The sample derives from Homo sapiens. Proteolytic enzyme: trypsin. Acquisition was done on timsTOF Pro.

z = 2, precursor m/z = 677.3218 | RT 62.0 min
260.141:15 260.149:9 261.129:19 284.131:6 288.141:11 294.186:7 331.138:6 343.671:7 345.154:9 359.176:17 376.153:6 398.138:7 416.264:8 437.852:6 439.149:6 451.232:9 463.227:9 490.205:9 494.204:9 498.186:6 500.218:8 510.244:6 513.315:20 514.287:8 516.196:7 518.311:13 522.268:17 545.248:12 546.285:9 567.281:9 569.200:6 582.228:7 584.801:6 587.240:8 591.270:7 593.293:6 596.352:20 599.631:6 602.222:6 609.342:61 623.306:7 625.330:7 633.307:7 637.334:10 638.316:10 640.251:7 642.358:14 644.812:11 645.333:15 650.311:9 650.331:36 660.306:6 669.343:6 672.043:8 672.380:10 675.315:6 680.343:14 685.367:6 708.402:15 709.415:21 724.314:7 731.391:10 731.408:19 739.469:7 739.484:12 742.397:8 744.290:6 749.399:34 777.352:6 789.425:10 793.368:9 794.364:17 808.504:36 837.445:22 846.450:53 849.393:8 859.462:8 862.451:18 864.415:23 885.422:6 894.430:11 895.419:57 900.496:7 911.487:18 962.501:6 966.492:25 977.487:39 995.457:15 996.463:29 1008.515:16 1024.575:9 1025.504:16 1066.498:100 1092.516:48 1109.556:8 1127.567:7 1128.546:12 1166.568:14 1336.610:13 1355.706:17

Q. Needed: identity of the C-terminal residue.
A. That is arginine (R).

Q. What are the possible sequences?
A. C(pam)LAMDVQAFER
Estimated confidence: 99%
Not ruled out: none in contention

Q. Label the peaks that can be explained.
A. 260.141 a2 | 288.141 b2 | 359.176 b3 | 451.232 y3 | 522.268 y4 | 587.240 b5-H2O | 633.307 y5-NH3 | 650.331 y5 | 731.391 y6-H2O | 749.399 y6 | 864.415 y7 | 995.457 y8 | 1066.498 y9

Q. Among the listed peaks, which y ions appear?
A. y3, y4, y5, y6, y7, y8 and y9.